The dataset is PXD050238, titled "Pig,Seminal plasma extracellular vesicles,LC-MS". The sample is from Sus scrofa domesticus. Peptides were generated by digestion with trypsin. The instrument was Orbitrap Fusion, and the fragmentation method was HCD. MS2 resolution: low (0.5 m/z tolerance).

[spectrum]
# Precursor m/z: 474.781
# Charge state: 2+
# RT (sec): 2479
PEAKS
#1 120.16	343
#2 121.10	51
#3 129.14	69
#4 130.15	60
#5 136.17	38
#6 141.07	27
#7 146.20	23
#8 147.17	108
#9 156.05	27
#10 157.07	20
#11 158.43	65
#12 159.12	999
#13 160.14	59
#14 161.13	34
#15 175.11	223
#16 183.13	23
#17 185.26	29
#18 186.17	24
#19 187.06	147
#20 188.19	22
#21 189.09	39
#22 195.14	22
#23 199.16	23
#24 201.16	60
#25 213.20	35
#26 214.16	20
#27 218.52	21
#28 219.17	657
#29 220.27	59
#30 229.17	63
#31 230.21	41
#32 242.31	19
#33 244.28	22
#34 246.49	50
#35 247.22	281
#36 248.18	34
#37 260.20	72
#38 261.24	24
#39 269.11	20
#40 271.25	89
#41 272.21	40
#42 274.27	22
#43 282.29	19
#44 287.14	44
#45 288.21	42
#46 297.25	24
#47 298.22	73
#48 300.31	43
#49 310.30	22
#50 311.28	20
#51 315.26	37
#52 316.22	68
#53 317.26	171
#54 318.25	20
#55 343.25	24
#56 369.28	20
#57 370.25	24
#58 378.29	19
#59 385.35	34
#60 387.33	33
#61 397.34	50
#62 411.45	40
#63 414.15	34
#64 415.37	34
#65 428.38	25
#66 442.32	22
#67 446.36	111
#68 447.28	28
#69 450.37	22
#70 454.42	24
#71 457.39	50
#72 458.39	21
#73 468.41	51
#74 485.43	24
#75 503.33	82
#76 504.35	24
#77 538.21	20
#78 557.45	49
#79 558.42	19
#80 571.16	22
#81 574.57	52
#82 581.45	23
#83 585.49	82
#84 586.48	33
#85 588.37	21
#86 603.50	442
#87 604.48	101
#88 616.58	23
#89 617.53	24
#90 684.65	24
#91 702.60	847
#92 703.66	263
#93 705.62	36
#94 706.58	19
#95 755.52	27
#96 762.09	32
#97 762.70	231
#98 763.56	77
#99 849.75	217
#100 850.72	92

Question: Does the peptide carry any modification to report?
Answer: None to report.

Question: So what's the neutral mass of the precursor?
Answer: Using (m/z − 1.00728) × 2, the mass is 947.547 Da.

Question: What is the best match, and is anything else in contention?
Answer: VFQKELGK 95%

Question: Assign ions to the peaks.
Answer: 120.16 is imm(F); 129.14 is y1-H2O+; 147.17 is y1+; 219.17 is a2+; 229.17 is b2-H2O+; 247.22 is b2+; 317.26 is y3+; 446.36 is y4+; 447.28 is y4+ isotope; 485.43 is b4-H2O+; 503.33 is b4+; 504.35 is b4+ isotope; 702.60 is y6+; 703.66 is y6+ isotope